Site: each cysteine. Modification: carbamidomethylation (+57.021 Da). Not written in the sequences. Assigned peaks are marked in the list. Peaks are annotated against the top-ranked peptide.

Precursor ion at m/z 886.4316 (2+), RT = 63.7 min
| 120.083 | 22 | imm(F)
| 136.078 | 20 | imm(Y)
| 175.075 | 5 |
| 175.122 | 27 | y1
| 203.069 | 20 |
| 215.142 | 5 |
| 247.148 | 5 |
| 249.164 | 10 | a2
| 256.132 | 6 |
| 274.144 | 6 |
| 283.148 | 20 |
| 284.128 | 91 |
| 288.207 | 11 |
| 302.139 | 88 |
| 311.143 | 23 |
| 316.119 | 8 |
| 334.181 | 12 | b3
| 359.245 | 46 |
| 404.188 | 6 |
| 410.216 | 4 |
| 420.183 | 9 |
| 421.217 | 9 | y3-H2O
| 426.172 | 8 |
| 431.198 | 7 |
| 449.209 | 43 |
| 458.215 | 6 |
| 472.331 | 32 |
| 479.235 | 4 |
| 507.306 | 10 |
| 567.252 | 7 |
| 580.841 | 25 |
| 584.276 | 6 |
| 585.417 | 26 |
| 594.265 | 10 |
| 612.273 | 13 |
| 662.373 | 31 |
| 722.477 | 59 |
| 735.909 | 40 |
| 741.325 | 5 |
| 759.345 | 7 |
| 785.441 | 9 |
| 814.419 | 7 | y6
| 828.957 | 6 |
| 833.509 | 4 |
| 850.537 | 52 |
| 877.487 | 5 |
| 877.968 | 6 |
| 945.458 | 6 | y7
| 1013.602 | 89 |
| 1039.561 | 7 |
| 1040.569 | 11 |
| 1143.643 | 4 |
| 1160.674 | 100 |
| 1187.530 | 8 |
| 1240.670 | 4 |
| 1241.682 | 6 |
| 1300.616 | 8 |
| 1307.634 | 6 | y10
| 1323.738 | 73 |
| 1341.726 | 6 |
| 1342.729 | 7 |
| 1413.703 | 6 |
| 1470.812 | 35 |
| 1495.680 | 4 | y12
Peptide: YLGMTNFMLFDTYR
Confidence: good, 90%
Mods: none
Molecular formula: C82H118N18O22S2
Precursor mass error: +21.3 ppm
Bonds covered: 6 of 13
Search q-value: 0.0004
Protein: Lipoteichoic acid synthase (ltaSB, A0A1D2LX46)
Protein's organism: Brochothrix thermosphacta
Precursor neutral mass: 1770.849 Da
Probably mixed in: DSVFYFYQHLIALR/2 at m/z 886.47, with b2 (203.07), y2 (288.21), b3 (302.14), y3 (359.25), b4 (449.21), y4 (472.33), y5 (585.42), b5 (612.27), y6 (722.48), b6 (759.35), y7 (850.54), y8 (1013.60), y9 (1160.67), b9 (1187.53), b10 (1300.62), y10 (1323.74), b11 (1413.70), y11 (1470.81)

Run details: Sample conditions: material: bacterial cells; medium: meat simulation medium; time: exponential growth phase. The sample was digested using trypsin. Acquisition details: instrument Q Exactive HF-X, fragmentation HCD.